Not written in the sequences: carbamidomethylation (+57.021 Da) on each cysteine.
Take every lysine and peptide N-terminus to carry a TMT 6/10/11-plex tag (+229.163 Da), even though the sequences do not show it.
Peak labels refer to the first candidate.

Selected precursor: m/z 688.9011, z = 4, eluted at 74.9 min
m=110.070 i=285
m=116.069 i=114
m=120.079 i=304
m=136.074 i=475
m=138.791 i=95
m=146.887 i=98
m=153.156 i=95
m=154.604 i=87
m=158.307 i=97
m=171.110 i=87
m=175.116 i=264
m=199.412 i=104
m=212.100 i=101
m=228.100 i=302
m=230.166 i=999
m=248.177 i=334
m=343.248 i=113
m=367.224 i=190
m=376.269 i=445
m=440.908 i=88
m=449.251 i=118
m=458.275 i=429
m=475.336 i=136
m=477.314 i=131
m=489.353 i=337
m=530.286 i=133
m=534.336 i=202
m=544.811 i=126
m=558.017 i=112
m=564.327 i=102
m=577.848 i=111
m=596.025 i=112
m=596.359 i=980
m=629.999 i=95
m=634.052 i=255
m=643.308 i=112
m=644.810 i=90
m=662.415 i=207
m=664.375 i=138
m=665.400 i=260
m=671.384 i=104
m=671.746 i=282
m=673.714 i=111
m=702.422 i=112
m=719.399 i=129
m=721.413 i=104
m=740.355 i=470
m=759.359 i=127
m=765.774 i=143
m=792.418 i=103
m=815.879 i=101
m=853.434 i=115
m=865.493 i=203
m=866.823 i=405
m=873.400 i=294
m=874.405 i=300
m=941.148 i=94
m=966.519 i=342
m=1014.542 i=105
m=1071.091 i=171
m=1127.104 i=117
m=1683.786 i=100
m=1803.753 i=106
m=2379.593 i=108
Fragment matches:
y1 +R	175.116
y5	643.308
y6 +P	740.355
y7 +I	853.434
y8 +I	966.519
y16 3+	765.774
b1 +L	343.248
b2 +D	458.275
b6 2+	544.811
b9 3+ +LKI	558.017
b10 3+ +D	596.359
b11 3+ +I	634.052
b12 3+ +I	671.746
cleaved tag	230.166
Peptide call: LDSGKELKIDIIPNPQER, probability 99%
Monoisotopic mass: 2751.6103 Da
Share of listed intensity explained: 36%
Species: Mus musculus

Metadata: The sample was obtained from Mus musculus. Experimental condition: run type: fraction series; material: striatum; mixed conditions: vehicle + L-dopa and sitagliptin + L-dopa; fraction: fraction 11. Enzyme used for proteolysis: trypsin. These are HCD spectra acquired on Orbitrap Exploris 240.